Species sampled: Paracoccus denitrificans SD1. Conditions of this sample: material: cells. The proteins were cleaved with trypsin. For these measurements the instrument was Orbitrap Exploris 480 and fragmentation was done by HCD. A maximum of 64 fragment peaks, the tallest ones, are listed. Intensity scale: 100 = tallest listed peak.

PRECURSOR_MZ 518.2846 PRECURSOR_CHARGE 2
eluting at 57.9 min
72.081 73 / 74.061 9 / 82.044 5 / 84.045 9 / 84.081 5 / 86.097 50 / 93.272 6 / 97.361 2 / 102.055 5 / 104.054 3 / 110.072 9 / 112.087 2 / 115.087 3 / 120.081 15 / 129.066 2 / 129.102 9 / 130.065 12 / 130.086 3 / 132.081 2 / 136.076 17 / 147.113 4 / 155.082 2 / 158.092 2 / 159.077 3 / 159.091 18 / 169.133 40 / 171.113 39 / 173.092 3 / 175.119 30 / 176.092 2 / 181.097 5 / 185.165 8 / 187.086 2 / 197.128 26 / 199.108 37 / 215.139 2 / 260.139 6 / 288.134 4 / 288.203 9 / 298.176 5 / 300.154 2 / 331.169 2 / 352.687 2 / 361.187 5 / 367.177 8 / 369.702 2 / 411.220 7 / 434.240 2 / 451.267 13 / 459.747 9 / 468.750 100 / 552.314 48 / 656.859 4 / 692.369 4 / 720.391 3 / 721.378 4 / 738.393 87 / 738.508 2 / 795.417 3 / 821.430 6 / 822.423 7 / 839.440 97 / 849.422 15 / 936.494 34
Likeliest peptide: VPTWTYLR, probability 99%
PTMs: none; Calculated mass: 1034.5549 Da; Order taken from the database: none
Interpreted peaks: 72.081 -> Imm-V, 74.061 -> Imm-T, 86.097 -> Imm-L/I, 112.087 -> Imm-R-NH3, 136.076 -> Imm-Y, 158.092 -> y1-NH3, 159.091 -> Imm-W, 169.133 -> a2, 171.113 -> internal PT-CO, 175.119 -> y1, 181.097 -> internal PT-H2O, 197.128 -> b2, 199.108 -> internal PT, 260.139 -> internal TW-CO, 288.134 -> internal TW, 288.203 -> y2, 298.176 -> b3, 361.187 -> y5-NH3^2, 369.702 -> y5^2, 411.220 -> y6-H2O^2, 434.240 -> y3-NH3, 451.267 -> y3, 459.747 -> y7-H2O^2, 468.750 -> y7^2, 552.314 -> y4, 738.393 -> y5, 821.430 -> y6-H2O, 839.440 -> y6, 936.494 -> y7